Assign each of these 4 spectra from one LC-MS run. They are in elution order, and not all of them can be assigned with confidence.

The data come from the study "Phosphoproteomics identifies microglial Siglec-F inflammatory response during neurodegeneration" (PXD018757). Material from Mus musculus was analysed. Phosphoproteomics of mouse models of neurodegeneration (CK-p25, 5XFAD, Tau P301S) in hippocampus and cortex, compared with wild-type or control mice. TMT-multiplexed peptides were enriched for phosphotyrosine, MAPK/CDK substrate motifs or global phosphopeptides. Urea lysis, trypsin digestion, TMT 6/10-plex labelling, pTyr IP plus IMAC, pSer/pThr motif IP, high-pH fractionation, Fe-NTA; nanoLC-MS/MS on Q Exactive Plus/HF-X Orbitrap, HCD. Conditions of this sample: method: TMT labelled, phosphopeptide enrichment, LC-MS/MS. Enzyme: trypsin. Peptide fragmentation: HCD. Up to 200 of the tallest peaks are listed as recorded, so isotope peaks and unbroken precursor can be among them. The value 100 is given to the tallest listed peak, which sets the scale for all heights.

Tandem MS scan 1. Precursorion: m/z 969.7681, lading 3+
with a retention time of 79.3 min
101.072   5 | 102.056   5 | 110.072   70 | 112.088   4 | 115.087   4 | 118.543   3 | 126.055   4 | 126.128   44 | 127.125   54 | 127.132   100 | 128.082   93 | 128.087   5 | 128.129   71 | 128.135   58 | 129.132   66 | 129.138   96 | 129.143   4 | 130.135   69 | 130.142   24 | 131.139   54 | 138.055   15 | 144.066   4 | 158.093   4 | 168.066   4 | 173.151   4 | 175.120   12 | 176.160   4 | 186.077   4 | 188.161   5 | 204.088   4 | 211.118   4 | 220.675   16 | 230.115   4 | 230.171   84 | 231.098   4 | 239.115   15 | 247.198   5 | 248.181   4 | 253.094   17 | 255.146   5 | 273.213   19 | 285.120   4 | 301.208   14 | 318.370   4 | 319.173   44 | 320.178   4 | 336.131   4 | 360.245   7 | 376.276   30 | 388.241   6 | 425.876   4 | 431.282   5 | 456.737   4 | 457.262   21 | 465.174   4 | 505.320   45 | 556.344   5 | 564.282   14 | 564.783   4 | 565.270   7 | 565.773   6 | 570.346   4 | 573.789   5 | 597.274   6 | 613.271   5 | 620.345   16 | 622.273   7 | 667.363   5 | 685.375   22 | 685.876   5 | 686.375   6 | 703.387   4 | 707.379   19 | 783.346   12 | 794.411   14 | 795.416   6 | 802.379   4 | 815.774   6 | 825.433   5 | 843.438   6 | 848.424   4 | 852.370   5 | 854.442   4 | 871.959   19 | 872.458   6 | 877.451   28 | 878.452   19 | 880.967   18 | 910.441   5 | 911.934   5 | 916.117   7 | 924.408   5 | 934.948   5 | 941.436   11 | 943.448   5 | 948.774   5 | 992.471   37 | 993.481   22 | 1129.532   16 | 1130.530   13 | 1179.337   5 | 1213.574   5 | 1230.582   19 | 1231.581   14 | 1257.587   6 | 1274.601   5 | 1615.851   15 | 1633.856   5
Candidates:
- (tmt)-ASS(ph)IDSASNTELQTHDM(ox)SSDEK(tmt), probability 0.95
Mods: a TMT 6/10/11-plex tag on the N-terminus, phosphorylation on S3, oxidation on M17 and a TMT 6/10/11-plex tag on K22; Intensity explained: 70%; Residues the ladder does not order: S3-D5, S6-T14, H15-M17
Annotated peaks: 101.072 [imm Q]; 102.056 [imm E]; 110.072 [imm H]; 126.128 [reporter]; 127.125 [reporter]; 127.132 [reporter]; 128.129 [reporter]; 128.135 [reporter]; 129.132 [reporter]; 129.138 [reporter]; 129.143 [reporter]; 130.135 [reporter]; 130.142 [reporter]; 131.139 [reporter]; 230.171 [intact tag]; 273.213 [a(1)+]; 301.208 [b(1)+]; 360.245 [a(2)+]; 376.276 [y(1)+]; 388.241 [b(2)+]; 457.262 [b(3)-H3PO4+]; 505.320 [y(2)+]; 565.270 [y(8)-CH4SO++]; 565.773 [y(8)-CH4SO++ iso1]; 570.346 [b(4)-H3PO4+]; 597.274 [y(8)++]; 620.345 [y(3)+]; 685.375 [b(5)-H3PO4+]; 686.375 [b(5)-H3PO4+ iso1]; 707.379 [y(4)+]; 783.346 [b(5)+]; 794.411 [y(5)+]; 795.416 [y(5)+ iso1]; 843.438 [b(7)-H3PO4+]; 852.370 [b(6)-H2O+]; 877.451 [y(6)-CH4SO+]; 878.452 [y(6)-CH4SO+ iso1]; 934.948 [b(16)-H3PO4++]; 992.471 [y(7)-CH4SO+]; 993.481 [y(7)-CH4SO+ iso1]; 1129.532 [y(8)-CH4SO+]; 1130.530 [y(8)-CH4SO+ iso1]; 1230.582 [y(9)-CH4SO+]; 1231.581 [y(9)-CH4SO+ iso1]; 1274.601 [b(11)-H3PO4+]

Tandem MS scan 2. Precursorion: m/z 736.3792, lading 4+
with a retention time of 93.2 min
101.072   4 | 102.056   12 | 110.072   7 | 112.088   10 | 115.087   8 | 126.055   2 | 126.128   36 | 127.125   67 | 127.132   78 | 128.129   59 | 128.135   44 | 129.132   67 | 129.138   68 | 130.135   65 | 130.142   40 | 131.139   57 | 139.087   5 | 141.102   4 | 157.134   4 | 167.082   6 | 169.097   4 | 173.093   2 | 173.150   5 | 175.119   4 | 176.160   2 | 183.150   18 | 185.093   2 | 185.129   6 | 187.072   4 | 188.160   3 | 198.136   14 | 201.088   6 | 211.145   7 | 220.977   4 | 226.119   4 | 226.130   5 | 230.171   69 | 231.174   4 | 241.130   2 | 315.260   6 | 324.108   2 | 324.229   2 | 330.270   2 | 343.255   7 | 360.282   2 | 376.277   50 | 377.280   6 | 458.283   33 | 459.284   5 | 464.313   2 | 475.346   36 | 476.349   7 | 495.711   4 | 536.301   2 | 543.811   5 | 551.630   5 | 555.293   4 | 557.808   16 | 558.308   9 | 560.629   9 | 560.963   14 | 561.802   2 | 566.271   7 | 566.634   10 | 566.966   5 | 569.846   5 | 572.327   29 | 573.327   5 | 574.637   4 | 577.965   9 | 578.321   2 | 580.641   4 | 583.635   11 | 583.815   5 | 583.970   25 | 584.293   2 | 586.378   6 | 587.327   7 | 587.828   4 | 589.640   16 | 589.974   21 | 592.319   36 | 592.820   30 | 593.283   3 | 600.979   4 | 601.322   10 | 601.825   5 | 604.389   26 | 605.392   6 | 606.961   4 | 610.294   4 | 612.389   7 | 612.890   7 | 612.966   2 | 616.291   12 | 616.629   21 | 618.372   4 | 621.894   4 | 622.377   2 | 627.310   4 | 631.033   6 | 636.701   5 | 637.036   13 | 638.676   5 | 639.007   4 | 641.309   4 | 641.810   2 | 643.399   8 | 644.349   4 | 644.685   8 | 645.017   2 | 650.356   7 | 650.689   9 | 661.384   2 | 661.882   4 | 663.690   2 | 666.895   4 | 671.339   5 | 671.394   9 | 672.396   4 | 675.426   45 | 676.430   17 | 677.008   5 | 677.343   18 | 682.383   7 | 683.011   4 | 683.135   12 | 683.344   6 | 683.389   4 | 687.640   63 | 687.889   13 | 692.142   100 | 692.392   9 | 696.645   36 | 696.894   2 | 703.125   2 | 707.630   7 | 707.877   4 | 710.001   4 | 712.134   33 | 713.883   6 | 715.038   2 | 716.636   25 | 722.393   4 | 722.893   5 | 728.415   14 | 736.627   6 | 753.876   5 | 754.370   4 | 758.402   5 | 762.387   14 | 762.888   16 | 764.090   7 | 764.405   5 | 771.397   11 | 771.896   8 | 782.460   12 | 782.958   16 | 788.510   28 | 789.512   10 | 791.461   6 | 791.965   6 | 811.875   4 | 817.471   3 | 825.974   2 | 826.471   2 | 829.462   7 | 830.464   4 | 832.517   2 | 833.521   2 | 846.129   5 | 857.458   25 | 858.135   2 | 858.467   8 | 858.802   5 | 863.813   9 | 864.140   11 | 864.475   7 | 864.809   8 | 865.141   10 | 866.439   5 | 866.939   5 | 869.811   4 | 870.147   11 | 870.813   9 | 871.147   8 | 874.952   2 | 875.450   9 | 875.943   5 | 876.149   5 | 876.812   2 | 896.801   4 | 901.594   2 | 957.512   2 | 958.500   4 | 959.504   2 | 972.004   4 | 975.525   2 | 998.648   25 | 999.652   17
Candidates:
- (tmt)-LDNVGETRS(ph)PQDRS(ph)PILAEVK(tmt), probability 0.99
Mods: a TMT 6/10/11-plex tag on the N-terminus, phosphorylation on S9, phosphorylation on S14 and a TMT 6/10/11-plex tag on K21; Intensity explained: 55%; Residues the ladder does not order: P10-D12
Annotated peaks: 101.072 [imm Q]; 102.056 [imm E]; 112.088 [imm R-NH3]; 126.128 [reporter]; 127.125 [reporter]; 127.132 [reporter]; 128.129 [reporter]; 128.135 [reporter]; 129.132 [reporter]; 129.138 [reporter]; 130.135 [reporter]; 130.142 [reporter]; 131.139 [reporter]; 230.171 [intact tag]; 231.174 [intact tag iso1]; 315.260 [a(1)+]; 324.229 [int(PIL)]; 343.255 [b(1)+]; 376.277 [y(1)+]; 377.280 [y(1)+ iso1]; 458.283 [b(2)+]; 459.284 [b(2)+ iso1]; 475.346 [y(2)+]; 476.349 [y(2)+ iso1]; 557.808 [b(8)++]; 558.308 [b(8)++ iso1]; 572.327 [b(3)+]; 573.327 [b(3)+ iso1]; 586.378 [y(3)-H2O+]; 592.319 [b(9)-H3PO4++]; 592.820 [b(9)-H3PO4++ iso1]; 593.283 [b(13)+++]; 604.389 [y(3)+]; 605.392 [y(3)+ iso1]; 610.294 [y(13)+++]; 612.389 [y(9)-H3PO4++]; 612.890 [y(9)-H3PO4++ iso1]; 641.309 [b(9)++]; 641.810 [b(9)++ iso1]; 643.399 [a(4)+]; 661.384 [y(9)++]; 671.394 [b(4)+]; 672.396 [b(4)+ iso1]; 675.426 [y(4)+]; 676.430 [y(4)+ iso1]; 728.415 [b(5)+]; 762.387 [b(12)-H3PO4++]; 762.888 [b(12)-H3PO4++ iso1]; 782.460 [y(12)-H3PO4++]; 782.958 [y(12)-H3PO4++ iso1]; 788.510 [y(5)+]; 789.512 [y(5)+ iso1]; 829.462 [a(6)+]; 830.464 [a(6)+ iso1]; 857.458 [b(6)+]; 858.467 [b(6)+ iso1]; 901.594 [y(6)+]; 958.500 [b(7)+]; 959.504 [b(7)+ iso1]; 998.648 [y(7)+]; 999.652 [y(7)+ iso1]

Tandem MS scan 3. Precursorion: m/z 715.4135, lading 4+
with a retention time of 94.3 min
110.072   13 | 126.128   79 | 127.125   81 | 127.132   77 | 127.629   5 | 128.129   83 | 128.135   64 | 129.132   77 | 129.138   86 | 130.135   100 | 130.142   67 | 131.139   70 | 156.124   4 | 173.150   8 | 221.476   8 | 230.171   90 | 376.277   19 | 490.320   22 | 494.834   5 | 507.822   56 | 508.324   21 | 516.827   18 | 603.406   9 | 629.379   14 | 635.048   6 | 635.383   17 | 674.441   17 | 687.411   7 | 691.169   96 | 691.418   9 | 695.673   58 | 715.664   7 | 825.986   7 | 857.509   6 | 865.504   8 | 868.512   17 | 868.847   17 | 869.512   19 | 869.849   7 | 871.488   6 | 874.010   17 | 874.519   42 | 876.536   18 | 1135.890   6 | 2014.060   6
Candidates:
- (tmt)-SGTLK(tmt)S(ph)PPK(tmt)GFDTTAINK(tmt), probability 0.80
- (tmt)-S(ph)GTLK(tmt)SPPK(tmt)GFDTTAINK(tmt), probability 0.05
Annotated peaks for the leading candidate: 126.128 [reporter]; 127.125 [reporter]; 127.132 [reporter]; 128.129 [reporter]; 128.135 [reporter]; 129.132 [reporter]; 129.138 [reporter]; 130.135 [reporter]; 130.142 [reporter]; 131.139 [reporter]; 230.171 [intact tag]; 376.277 [y(1)+]; 490.320 [y(2)+]; 507.822 [b(6)-H3PO4++]; 508.324 [b(6)-H3PO4++ iso1]; 603.406 [y(3)+]; 674.441 [y(4)+]; 865.504 [y(12)-NH3++]; 871.488 [int(PPK(tmt)GFD)]; 874.010 [y(12)++]; 876.536 [y(6)+]

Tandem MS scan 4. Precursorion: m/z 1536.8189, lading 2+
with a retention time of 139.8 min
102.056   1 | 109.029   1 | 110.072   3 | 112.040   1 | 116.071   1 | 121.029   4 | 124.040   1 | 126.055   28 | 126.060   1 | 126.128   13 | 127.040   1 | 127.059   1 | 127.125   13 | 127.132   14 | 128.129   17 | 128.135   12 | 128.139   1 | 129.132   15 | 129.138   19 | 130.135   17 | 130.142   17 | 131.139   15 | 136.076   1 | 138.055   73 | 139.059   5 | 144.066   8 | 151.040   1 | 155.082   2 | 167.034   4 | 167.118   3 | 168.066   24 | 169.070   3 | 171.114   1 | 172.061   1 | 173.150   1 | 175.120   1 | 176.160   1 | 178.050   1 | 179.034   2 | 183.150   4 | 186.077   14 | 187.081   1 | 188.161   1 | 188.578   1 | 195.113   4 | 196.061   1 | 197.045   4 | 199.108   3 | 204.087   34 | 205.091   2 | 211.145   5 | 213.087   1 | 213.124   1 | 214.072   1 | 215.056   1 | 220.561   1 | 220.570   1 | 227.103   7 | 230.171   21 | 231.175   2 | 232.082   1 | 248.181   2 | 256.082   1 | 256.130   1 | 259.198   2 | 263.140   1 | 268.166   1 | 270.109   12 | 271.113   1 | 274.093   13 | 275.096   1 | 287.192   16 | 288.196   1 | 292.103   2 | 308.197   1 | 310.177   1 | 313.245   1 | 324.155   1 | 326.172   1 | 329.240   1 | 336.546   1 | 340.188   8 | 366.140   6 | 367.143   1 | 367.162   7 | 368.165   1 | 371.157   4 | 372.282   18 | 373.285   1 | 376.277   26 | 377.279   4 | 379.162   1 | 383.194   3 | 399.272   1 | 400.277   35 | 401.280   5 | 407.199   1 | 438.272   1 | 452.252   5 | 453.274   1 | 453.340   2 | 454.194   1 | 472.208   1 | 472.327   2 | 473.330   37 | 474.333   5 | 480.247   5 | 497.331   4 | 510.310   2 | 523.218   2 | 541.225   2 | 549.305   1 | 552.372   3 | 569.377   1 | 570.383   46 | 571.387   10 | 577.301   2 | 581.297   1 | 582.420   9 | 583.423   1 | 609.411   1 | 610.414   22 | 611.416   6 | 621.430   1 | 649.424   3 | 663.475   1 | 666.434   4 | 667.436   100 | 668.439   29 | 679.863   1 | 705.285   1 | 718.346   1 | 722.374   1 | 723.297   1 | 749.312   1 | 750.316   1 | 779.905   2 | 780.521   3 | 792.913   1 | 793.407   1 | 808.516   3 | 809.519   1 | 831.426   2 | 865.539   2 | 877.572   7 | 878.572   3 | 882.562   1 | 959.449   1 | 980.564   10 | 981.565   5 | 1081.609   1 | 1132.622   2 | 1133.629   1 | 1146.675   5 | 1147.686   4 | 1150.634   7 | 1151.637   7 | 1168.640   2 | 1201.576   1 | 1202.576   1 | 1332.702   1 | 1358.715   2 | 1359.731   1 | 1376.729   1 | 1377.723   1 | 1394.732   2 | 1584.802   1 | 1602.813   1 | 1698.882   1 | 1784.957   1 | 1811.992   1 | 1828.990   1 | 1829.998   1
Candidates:
- (tmt)-GIPLPTGDTS(ph)PEPELLPGDPLPPPK(tmt), probability 0.65
- (tmt)-GIPLPTGDT(ph)SPEPELLPGDPLPPPK(tmt), probability 0.35
Annotated peaks for the leading candidate: 102.056 [imm E]; 126.128 [reporter]; 127.125 [reporter]; 127.132 [reporter]; 128.129 [reporter]; 128.135 [reporter]; 128.139 [reporter]; 129.132 [reporter]; 129.138 [reporter]; 130.135 [reporter]; 130.142 [reporter]; 131.139 [reporter]; 155.082 [int(PG)]; 167.118 [int(PP-CO)]; 171.114 [int(PT-CO)]; 183.150 [int(IP-CO)]; 195.113 [int(PP)]; 199.108 [int(PT)]; 211.145 [int(IP)]; 213.087 [int(DP)]; 227.103 [int(PE)]; 230.171 [intact tag]; 231.175 [intact tag iso1]; 256.130 [int(PTG)]; 259.198 [a(1)+]; 268.166 [int(LPG)]; 270.109 [int(PGD)]; 271.113 [int(PGD) iso1]; 287.192 [b(1)+]; 288.196 [b(1)+ iso1]; 308.197 [int(PLP)]; 324.155 [int(PEP)]; 326.172 [int(DPL)]; 340.188 [int(PEL)]; 367.162 [int(PGDP)]; 368.165 [int(PGDP) iso1]; 371.157 [int(PTGD)]; 372.282 [a(2)+]; 373.285 [a(2)+ iso1]; 376.277 [y(1)+]; 377.279 [y(1)+ iso1]; 383.194 [int(LPGD)]; 400.277 [b(2)+]; 401.280 [b(2)+ iso1]; 453.274 [int(PELL)]; 472.208 [int(PTGDT)]; 473.330 [y(2)+]; 474.333 [y(2)+ iso1]; 480.247 [int(PGDPL)]; 497.331 [b(3)+]; 552.372 [y(3)-H2O+]; 570.383 [y(3)+]; 571.387 [y(3)+ iso1]; 577.301 [int(PGDPLP)]; 581.297 [int(PLPTGD)]; 582.420 [a(4)+]; 583.423 [a(4)+ iso1]; 610.414 [b(4)+]; 611.416 [b(4)+ iso1]; 649.424 [y(4)-H2O+]; 667.436 [y(4)+]; 668.439 [y(4)+ iso1]; 780.521 [y(5)+]; 808.516 [b(6)+]; 809.519 [b(6)+ iso1]; 865.539 [b(7)+]; 877.572 [y(6)+]; 878.572 [y(6)+ iso1]; 980.564 [b(8)+]; 981.565 [b(8)+ iso1]; 1081.609 [b(9)+]; 1146.675 [y(9)+]; 1147.686 [y(9)+ iso1]; 1150.634 [b(10)-H3PO4+]; 1151.637 [b(10)-H3PO4+ iso1]; 1376.729 [b(12)-H3PO4+]; 1377.723 [b(12)-H3PO4+ iso1]; 1602.813 [b(14)-H3PO4+]; 1828.990 [b(16)-H3PO4+]; 1829.998 [b(16)-H3PO4+ iso1]